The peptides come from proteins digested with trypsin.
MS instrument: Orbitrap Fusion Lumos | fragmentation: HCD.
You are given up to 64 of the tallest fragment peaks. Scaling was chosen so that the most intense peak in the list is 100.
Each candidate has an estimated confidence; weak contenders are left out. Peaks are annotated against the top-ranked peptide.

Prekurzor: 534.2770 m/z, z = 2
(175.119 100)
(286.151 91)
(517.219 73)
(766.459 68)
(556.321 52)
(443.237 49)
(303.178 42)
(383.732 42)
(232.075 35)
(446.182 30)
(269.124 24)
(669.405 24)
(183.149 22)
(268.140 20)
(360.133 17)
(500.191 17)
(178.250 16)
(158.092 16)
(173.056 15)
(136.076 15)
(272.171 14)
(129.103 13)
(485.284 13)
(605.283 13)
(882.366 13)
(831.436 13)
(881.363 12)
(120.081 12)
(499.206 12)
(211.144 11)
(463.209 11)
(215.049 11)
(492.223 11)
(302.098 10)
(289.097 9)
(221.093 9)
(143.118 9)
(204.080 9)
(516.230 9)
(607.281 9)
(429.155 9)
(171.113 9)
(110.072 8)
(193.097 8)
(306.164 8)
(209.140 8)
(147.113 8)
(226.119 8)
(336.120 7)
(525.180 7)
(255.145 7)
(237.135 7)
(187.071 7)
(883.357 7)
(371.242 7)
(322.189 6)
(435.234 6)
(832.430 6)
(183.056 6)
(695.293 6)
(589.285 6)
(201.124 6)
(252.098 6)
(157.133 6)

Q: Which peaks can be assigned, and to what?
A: 158.092 is y1-NH3 | 173.056 is b2 | 175.119 is y1 | 255.145 is y2-NH3 | 272.171 is y2 | 302.098 is b3 | 371.242 is y3 | 383.732 is y7(2+) | 485.284 is y4 | 556.321 is y5 | 669.405 is y6 | 766.459 is y7

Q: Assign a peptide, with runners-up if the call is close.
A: DGEPLANVPR
Certainty: confident
Runners-up: none

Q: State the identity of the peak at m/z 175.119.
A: The ion observed at m/z 175.119 is y1. It represents the last residue (R), charge 1+.

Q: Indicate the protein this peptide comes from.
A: SirA-like protein (Moth_1968, Q2RH23), residues 43 to 52; the same sequence is also encoded elsewhere (other genes: 1).